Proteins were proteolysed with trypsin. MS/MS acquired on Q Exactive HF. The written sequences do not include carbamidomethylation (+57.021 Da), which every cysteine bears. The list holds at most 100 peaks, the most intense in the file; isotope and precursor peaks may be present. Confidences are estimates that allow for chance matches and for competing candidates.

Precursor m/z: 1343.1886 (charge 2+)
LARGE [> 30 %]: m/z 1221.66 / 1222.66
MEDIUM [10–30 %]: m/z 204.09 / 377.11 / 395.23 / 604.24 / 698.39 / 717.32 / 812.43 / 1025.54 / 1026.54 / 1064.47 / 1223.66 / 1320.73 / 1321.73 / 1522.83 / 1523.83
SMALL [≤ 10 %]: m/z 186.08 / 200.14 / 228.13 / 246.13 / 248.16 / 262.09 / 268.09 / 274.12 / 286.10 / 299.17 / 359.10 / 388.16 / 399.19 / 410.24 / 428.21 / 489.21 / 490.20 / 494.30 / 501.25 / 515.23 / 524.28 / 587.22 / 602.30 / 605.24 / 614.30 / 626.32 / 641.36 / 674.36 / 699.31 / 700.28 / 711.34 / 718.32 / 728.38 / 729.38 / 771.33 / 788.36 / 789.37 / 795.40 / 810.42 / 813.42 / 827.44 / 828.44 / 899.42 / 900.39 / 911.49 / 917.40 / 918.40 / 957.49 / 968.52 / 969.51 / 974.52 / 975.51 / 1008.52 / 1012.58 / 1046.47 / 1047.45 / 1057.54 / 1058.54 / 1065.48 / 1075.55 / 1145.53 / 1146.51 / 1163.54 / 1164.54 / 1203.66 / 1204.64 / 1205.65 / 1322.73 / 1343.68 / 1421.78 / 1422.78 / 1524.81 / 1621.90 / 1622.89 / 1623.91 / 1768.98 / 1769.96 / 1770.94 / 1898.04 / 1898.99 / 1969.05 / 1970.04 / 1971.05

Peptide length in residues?
The peptide is 25 residues long.

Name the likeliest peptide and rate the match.
DTCINIAEFVTTVPVGGVNGFVFTK
Confidence in the match: 99%

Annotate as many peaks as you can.
y2+ = 248.16 | y3+ = 395.23 | y4+ = 494.30 | y5+ = 641.36 | y6+ = 698.39 | y7+ = 812.43 | y8+ = 911.49 | y9+ = 968.52 | y10+ = 1025.54 | y12+ = 1221.66 | y13+ = 1320.73 | y14+ = 1421.78 | y15+ = 1522.83 | y16+ = 1621.90 | y17+ = 1768.98 | y19+ = 1969.05 | b3+ = 377.11 | b4+ = 490.20 | b5+ = 604.24 | b6+ = 717.32 | b7+ = 788.36 | b8+ = 917.40 | b9+ = 1064.47 | b10+ = 1163.54 | y7-NH3+ = 795.40 | y10-NH3+ = 1008.52 | y12-H2O+ = 1203.66 | y12-NH3+ = 1204.64 | b3-H2O+ = 359.10 | b5-NH3+ = 587.22 | b6-H2O+ = 699.31 | b7-NH3+ = 771.33 | b8-NH3+ = 900.39 | b9-H2O+ = 1046.47 | b9-NH3+ = 1047.45 | b10-H2O+ = 1145.53 | b10-NH3+ = 1146.51 | int(IN-CO) = 200.14 | int(IN) = 228.13 | int(CI-CO) = 246.13 | int(TC) = 262.09 | int(CI) = 274.12 | int(NIA) = 299.17 | int(CIN) = 388.16 | int(PVGGV) = 410.24 | int(NIAE) = 428.21 | int(TCIN) = 489.21 | int(CINI) = 501.25 | int(PVGGVN) = 524.28 | b5+ isotope = 605.24 | b6+ isotope = 718.32 | b7+ isotope = 789.37 | b8+ isotope = 918.40 | y10+ isotope = 1026.54 | b9+ isotope = 1065.48 | b10+ isotope = 1164.54 | y12-NH3+ isotope = 1205.65 | y12+ isotope = 1222.66 | y12+ 2nd isotope = 1223.66 | y13+ isotope = 1321.73 | y13+ 2nd isotope = 1322.73 | y14+ isotope = 1422.78 | y15+ isotope = 1523.83 | y16+ isotope = 1622.89 | y16+ 2nd isotope = 1623.91 | y19+ isotope = 1970.04 | y19+ 2nd isotope = 1971.05

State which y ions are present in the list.
y2, y3, y4, y5, y6, y7, y8, y9, y10, y12, y13, y14, y15, y16, y17 and y19.

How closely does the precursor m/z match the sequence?
+4.0 ppm, based on a calculated m/z of 1343.1833.

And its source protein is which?
Uncharacterized protein (DPMN_145644, A0A9D4J1D9), residues 533 to 557.

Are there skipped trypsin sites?
There are none.